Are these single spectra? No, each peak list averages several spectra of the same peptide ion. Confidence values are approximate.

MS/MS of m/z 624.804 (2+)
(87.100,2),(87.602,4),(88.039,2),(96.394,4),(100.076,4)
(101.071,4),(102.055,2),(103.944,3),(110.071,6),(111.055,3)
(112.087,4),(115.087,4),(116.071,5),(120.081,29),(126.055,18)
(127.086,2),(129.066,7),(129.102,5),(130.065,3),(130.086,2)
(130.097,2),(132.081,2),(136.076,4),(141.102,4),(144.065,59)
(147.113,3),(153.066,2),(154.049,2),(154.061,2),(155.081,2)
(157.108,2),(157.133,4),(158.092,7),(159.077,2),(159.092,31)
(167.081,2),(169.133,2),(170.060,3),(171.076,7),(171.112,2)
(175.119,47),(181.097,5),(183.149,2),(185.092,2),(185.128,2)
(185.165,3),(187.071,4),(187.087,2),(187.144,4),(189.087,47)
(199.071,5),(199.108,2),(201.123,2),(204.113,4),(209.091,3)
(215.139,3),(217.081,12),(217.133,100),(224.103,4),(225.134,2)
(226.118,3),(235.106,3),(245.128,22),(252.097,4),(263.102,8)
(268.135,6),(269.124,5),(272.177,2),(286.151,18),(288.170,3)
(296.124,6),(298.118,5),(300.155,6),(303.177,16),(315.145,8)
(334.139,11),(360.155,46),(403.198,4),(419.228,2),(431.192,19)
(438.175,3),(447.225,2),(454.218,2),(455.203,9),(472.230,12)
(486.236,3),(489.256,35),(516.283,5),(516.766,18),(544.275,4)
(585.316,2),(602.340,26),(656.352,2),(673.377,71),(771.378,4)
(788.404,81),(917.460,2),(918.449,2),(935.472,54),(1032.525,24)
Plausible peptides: {"DTPFDALWQR": "99%"}
Modifications: none | Theoretical neutral mass: 1247.5935 Da | Share of listed intensity explained: 75% | Bond coverage: 8 of 9 | Protein match: Hydrogenase-1 operon protein HyaE (hyaE, P19931) | Organism: Escherichia coli | Stretches of unproven order: D1-T2
Fragment assignments: 175.119 is y1, 303.177 is y2, 489.256 is y3, 602.340 is y4, 673.377 is y5, 788.404 is y6, 935.472 is y7, 1032.525 is y8, 516.766 is y8++, 217.081 is b2, 157.108 is y1-H2O, 158.092 is y1-NH3, 472.230 is y3-NH3, 585.316 is y4-NH3, 656.352 is y5-NH3, 771.378 is y6-NH3, 917.460 is y7-H2O, 918.449 is y7-NH3, 199.071 is b2-H2O, 296.124 is b3-H2O, 88.039 is a1, 189.087 is a2, 157.133 is internal AL-CO, 159.077 is internal DA-CO, 171.112 is internal TP-CO, 181.097 is internal TP-H2O, 185.128 is internal AL, 187.071 is internal DA, 199.108 is internal TP, 217.133 is internal PF-CO, 235.106 is internal FD-CO, 245.128 is internal PF, 263.102 is internal FD, 300.155 is internal DAL, 315.145 is internal WQ, 334.139 is internal FDA, 360.155 is internal PFD, 431.192 is internal PFDA, 447.225 is internal FDAL, 486.236 is internal DALW, 544.275 is internal PFDAL, 101.071 is immonium Q, 112.087 is immonium R-NH3, 120.081 is immonium F, 159.092 is immonium W

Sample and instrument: Sample species: Escherichia coli. Fragmentation | HCD.